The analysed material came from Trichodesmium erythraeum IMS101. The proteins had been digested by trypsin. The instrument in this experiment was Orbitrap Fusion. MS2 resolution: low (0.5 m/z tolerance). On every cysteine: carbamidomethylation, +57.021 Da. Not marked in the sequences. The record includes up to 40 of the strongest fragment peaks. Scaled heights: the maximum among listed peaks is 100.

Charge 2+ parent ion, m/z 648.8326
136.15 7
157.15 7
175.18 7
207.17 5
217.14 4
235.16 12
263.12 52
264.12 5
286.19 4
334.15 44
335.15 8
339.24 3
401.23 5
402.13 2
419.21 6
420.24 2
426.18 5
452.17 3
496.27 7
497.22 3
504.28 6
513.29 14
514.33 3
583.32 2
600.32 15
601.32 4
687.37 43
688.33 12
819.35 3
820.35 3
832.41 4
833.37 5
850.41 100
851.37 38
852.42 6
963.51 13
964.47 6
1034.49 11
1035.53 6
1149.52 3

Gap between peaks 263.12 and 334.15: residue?
The two peaks differ by 71.03; this matches alanine (A), residue mass 71.04.

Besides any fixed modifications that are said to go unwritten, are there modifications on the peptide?
No, none.

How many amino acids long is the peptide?
Number of residues: 11.

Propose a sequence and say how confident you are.
- FDAIYSSPLQR | 0.99

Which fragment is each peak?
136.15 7 imm(Y)
157.15 7 y1-H2O
175.18 7 y1
207.17 5 ?
217.14 4 ?
235.16 12 a2
263.12 52 b2
264.12 5 ?
286.19 4 y2-NH3
334.15 44 b3
335.15 8 ?
339.24 3 ?
401.23 5 ?
402.13 2 ?
419.21 6 a4
420.24 2 ?
426.18 5 ?
452.17 3 ?
496.27 7 y4-NH3
497.22 3 y4-NH3 iso1
504.28 6 ?
513.29 14 y4
514.33 3 y4 iso1
583.32 2 y5-NH3
600.32 15 y5
601.32 4 y5 iso1
687.37 43 y6
688.33 12 y6 iso1
819.35 3 ?
820.35 3 ?
832.41 4 y7-H2O
833.37 5 y7-NH3
850.41 100 y7
851.37 38 y7 iso1
852.42 6 ?
963.51 13 y8
964.47 6 y8 iso1
1034.49 11 y9
1035.53 6 y9 iso1
1149.52 3 y10

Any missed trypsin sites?
Missed cleavages: none.